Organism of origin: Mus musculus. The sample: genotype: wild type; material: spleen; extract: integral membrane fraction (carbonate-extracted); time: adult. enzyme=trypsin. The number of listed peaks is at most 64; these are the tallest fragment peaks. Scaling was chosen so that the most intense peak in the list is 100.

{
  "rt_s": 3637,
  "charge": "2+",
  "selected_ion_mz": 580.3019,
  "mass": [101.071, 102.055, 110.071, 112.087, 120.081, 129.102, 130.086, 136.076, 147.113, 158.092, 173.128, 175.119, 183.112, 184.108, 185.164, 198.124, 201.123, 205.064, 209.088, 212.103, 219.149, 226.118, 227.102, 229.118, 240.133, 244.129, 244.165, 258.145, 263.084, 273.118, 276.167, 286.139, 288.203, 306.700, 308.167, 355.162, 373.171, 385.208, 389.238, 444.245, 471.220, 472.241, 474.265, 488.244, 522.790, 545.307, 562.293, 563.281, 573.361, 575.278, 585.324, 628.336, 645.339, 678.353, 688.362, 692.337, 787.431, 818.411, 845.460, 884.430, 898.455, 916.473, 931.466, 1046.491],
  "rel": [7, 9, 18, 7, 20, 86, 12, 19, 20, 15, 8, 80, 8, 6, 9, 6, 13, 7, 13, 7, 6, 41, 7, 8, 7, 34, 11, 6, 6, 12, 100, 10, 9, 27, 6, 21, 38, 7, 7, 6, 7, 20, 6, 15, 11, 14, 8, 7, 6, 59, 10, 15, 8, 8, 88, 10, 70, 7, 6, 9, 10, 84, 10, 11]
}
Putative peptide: DKEVISPDTR
Assignment confidence: 99%
Modified residues: none; Intensity explained: 65%; Bond coverage: 9 of 9; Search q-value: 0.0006; Source protein: NADH-cytochrome b5 reductase 3 (Cyb5r3, Q9DCN2); Position in protein: 49-58; Organism: Mus musculus; Precursor neutral mass: 1158.589 Da; Order not shown by the fragments: none
Identified fragments: 276.167 is y2, 688.362 is y6, 916.473 is y8, 175.119 is y1, 787.431 is y7, 575.278 is y5, 226.118 is b2-H2O, 373.171 is b3, 244.129 is b2, 355.162 is b3-H2O, 472.241 is b4, 158.092 is y1-NH3, 488.244 is y4, 201.123 is internal IS, 522.790 is y9++, 898.455 is y8-H2O, 585.324 is b5, 102.055 is E immonium, 884.430 is b8, 183.112 is internal IS-H2O, 173.128 is internal IS-CO, 229.118 is internal EV, 471.220 is y4-NH3, 227.102 is b2-NH3, 240.133 is internal KE-H2O, 112.087 is R-NH3 immonium, 385.208 is b7++, 444.245 is a4, 258.145 is internal KE